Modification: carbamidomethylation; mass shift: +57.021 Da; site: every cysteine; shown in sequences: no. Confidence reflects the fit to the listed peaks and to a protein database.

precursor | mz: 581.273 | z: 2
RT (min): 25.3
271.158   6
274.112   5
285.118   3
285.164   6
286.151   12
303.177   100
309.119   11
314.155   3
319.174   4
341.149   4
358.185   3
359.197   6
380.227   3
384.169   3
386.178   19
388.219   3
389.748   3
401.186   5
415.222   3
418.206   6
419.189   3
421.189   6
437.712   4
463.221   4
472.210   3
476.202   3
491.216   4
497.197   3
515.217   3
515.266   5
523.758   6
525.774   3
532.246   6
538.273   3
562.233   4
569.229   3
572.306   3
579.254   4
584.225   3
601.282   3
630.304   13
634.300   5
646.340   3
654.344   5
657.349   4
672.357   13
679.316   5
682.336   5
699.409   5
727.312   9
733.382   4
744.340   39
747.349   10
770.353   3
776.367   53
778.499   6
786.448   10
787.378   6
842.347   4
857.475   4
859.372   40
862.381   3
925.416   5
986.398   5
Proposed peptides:
#1 DNRPFNDQR: 0.99
Molecular formula: C47H72N18O17
Calculated mass: 1160.5323 Da
Bonds covered: 6 of 8
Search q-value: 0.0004
Organism: Arabidopsis thaliana
Neutral mass: 1160.531 Da
Cleavage: one end was not made by the enzyme
Peak annotations: y2 at 303.177 | y3 at 418.206 | y4 at 532.246 | y5 at 679.316 | y6 at 776.367 | y8^2 at 523.758 | b3 at 386.178 | b5 at 630.304 | b6 at 744.340 | b7 at 859.372 | y2-H2O at 285.164 | y2-NH3 at 286.151 | y4-NH3 at 515.217 | b6-NH3 at 727.312 | b7-NH3 at 842.347 | a3 at 358.185

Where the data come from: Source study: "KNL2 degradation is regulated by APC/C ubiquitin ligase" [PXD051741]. Source species: Arabidopsis thaliana. Sample details: extract: IgG bead affinity purification, in-gel tryptic digest. Enzymatic digestion was performed using trypsin. Measured on maXis.